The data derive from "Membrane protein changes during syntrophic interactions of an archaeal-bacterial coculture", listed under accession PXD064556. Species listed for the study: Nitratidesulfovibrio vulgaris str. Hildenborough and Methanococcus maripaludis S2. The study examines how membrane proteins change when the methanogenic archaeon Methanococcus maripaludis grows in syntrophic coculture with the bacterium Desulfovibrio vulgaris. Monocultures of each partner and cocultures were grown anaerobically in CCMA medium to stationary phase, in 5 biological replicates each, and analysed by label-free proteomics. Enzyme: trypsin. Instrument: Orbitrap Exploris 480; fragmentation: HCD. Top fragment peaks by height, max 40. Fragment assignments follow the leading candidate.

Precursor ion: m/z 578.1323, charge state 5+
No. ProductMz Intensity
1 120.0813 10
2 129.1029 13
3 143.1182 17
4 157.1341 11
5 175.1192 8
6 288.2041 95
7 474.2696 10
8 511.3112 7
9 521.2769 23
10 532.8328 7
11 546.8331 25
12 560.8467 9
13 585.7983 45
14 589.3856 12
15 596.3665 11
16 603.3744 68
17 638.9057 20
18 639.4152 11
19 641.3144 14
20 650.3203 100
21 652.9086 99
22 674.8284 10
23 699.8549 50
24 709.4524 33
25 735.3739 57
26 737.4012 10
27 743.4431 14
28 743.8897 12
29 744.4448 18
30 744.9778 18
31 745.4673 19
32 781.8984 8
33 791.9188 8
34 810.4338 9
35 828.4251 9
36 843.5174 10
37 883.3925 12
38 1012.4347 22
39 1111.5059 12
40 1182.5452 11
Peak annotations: a2 = 157.1341, y1 = 175.1192, y2 = 288.2041, y4 = 474.2696, y10++ = 521.2769, b10++ = 546.8331, y11++ = 585.7983, b11++ = 603.3744, y12-H2O++ = 641.3144, y12++ = 650.3203, b12++ = 652.9086, y13++ = 699.8549, b13++ = 709.4524, y14++ = 735.3739, y15++ = 791.9188, y8 = 828.4251
Putative peptide: ALKLDRPQGLLVIAVEEGRPAADADIR [probable, 90%]
Modified residues: none
Elemental formula: C126H216N38O39
Monoisotopic mass: 2885.6087 Da
Backbone bonds with an ion: 12 of 26
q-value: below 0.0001
Observed mass: 2885.625 Da
Order not shown by the fragments: A1-L10, G18-R19, P20-D23, A24-D25